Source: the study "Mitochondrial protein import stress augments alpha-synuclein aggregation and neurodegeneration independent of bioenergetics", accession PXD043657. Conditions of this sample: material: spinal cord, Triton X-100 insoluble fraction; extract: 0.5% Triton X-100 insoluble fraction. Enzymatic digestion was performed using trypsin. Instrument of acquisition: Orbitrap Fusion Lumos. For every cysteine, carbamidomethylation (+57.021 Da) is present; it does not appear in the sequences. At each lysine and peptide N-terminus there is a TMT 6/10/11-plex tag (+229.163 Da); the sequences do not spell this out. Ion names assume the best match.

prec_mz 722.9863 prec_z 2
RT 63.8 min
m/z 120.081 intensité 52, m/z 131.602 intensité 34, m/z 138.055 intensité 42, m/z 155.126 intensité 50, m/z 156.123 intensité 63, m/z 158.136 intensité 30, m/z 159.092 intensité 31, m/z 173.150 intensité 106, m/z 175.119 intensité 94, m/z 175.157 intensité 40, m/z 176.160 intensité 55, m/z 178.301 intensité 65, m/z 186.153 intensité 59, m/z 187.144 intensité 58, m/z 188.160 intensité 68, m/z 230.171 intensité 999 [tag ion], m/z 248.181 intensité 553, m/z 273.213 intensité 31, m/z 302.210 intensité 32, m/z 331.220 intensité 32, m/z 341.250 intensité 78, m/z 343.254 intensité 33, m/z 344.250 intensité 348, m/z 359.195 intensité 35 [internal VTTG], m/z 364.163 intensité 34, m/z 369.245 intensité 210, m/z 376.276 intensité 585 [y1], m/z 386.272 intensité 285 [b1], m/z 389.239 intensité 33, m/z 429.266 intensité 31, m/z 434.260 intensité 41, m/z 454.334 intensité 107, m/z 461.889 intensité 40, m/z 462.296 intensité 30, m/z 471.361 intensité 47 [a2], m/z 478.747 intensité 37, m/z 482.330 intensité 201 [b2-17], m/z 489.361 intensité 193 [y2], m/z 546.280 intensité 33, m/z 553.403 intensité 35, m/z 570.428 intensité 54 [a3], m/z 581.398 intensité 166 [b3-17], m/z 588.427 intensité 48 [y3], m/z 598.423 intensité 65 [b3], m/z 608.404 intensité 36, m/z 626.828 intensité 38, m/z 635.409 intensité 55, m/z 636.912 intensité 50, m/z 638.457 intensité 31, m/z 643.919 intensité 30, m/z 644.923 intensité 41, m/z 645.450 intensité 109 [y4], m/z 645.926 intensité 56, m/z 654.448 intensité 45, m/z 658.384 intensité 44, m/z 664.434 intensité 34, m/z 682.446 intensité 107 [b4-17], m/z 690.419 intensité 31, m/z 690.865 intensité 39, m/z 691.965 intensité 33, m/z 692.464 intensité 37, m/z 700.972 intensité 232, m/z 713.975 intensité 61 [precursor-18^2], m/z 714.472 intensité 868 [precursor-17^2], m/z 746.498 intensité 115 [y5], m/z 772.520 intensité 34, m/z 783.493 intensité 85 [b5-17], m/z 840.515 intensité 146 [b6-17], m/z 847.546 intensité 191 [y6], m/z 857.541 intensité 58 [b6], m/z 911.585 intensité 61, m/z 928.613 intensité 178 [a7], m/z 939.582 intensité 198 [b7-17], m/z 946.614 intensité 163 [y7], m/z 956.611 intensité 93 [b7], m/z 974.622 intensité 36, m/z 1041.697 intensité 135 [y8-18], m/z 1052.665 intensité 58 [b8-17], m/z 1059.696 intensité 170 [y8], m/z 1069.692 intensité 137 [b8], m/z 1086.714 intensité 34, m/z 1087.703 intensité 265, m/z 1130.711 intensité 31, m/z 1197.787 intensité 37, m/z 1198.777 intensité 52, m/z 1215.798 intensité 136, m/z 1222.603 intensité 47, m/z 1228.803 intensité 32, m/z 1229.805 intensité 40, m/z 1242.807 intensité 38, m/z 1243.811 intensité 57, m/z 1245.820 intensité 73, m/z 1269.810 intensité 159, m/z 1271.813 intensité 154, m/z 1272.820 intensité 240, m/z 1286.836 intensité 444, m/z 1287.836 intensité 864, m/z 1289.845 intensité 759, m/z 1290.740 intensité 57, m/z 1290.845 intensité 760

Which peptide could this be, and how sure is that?
RLVTTGVLK [99%]